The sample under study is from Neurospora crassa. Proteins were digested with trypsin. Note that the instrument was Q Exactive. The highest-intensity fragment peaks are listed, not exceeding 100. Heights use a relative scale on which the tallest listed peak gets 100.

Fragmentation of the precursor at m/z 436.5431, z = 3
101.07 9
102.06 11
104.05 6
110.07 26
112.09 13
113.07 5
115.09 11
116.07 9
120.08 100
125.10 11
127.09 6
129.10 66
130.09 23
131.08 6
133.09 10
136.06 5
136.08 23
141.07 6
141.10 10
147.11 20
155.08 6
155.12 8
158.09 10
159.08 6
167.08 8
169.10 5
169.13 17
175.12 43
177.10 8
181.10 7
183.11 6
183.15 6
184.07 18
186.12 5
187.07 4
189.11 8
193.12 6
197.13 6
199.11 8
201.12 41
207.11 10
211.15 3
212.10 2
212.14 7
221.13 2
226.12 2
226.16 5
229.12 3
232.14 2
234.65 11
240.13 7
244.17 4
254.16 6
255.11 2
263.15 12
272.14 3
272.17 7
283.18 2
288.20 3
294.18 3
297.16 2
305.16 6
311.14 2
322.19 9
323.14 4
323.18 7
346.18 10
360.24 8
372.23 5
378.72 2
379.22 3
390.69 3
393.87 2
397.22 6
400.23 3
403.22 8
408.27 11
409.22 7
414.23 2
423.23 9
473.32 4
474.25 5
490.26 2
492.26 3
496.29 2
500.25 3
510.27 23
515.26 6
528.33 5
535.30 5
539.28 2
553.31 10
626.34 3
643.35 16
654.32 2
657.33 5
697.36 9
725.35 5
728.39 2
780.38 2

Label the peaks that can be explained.
- 120.08: b2-18^2+
- 175.12: y1
- 510.27: y4
- 112.09: imm(R-17)
- 553.31: b6-98
- 158.09: y1-17
- 322.19: y2
- 101.07: imm(Q)
- 423.23: y3
- 240.13: b2-17
- 397.22: b4-98
- 305.16: y2-17
- 657.33: y5
- 496.29: b5-98
- 297.16: b3-17

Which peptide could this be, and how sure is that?
KQGT[Phospho]VGFSTFR, 0.99